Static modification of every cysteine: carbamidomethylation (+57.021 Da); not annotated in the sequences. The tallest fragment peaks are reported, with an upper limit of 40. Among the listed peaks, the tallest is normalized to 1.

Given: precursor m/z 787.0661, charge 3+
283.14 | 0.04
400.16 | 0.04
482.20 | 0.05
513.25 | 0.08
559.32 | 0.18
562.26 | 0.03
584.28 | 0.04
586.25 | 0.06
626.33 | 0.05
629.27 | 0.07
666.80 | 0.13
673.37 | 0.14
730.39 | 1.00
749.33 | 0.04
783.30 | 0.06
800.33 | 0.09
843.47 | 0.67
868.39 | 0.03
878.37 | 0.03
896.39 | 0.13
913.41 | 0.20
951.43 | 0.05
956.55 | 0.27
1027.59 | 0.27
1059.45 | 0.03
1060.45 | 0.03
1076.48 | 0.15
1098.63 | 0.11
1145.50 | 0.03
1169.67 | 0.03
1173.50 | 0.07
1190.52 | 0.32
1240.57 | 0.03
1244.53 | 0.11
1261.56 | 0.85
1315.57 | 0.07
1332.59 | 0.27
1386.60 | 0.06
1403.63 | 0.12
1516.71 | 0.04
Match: YFGNFGNLYNAAAILGNPMIAK (secure, 99%)
Modified residues: none
Molecular formula: C110H163N27O29S
Error: -2.8 ppm
Intensity explained: 90%
Bonds covered: 13 of 21
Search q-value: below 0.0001
Measured neutral mass: 2358.176 Da
Stretches of unproven order: Y1-N4, G6-N7, P18-K22
Ions assigned: a(2) = 283.14; int(GNPM) = 400.16; b(4) = 482.20; y(5) = 559.32; b(5) = 629.27; y(6) = 673.37; y(7) = 730.39; b(7)-NH3 = 783.30; b(7) = 800.33; y(8) = 843.47; b(8)-NH3 = 896.39; b(8) = 913.41; y(9) = 956.55; y(10) = 1027.59; b(9)-NH3 = 1059.45; b(9)-NH3 13C = 1060.45; b(9) = 1076.48; y(11) = 1098.63; y(12) = 1169.67; b(10)-NH3 = 1173.50; b(10) = 1190.52; b(11)-NH3 = 1244.53; b(11) = 1261.56; b(12)-NH3 = 1315.57; b(12) = 1332.59; b(13)-NH3 = 1386.60; b(13) = 1403.63; b(14) = 1516.71

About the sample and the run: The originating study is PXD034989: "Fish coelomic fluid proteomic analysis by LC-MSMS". The proteins were cleaved with trypsin. Spectra were acquired on timsTOF Pro.